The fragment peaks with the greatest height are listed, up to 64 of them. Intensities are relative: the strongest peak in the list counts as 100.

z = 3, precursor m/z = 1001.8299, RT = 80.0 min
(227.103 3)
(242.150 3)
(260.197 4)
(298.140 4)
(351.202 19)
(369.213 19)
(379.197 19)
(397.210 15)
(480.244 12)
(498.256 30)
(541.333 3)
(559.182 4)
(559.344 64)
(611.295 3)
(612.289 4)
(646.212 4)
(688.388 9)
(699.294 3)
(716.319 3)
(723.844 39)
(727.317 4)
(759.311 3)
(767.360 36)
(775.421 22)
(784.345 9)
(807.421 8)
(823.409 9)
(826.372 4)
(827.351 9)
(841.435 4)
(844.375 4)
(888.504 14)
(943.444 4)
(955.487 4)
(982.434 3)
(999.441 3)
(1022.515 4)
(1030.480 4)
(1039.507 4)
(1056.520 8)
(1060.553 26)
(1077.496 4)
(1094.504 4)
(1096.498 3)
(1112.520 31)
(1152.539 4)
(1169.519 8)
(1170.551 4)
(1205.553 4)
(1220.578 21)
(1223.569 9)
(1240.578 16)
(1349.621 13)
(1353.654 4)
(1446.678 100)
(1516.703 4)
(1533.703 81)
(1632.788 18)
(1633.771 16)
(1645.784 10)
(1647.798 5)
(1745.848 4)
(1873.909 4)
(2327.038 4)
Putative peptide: QVSVTNDGSQLGALVSPEC(cam)GDLSEPTTLK as its M+1 isotope 0.80; alternatively Q(deam)VSVTNDGSQLGALVSPEC(cam)GDLSEPTTLK 0.10
Source protein: IQ motif and SEC7 domain-containing protein 1 (IQSEC1, Q6DN90)
Location: 196-224
Species: Homo sapiens
Assigned peaks under the best match: {"260.20": "y2", "559.34": "y5", "688.39": "y6", "775.42": "y7", "888.50": "y8", "1060.55": "y10", "1220.58": "y11", "1349.62": "y12", "1446.68": "y13", "723.84": "y13(2+)", "1533.70": "y14", "767.36": "y14(2+)", "1632.79": "y15", "1745.85": "y16", "1873.91": "y18", "541.33": "y5-H2O", "298.14": "b3-NH3", "397.21": "b4-NH3", "498.26": "b5-NH3", "784.35": "b8-NH3", "999.44": "b10-NH3", "1112.52": "b11-NH3", "1240.58": "b13-NH3", "1353.65": "b14-NH3", "227.10": "internal PE", "242.15": "internal QL", "559.18": "internal PEC(cam)GD"}

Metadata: The analysed material came from Homo sapiens. Experimental condition: strain: U2OS; treatment: hydroxyurea; time: 2 h; extract: His10-SUMO-2 conjugate purification (denaturing). Digestion of the proteins employed trypsin. The fragments were produced by HCD.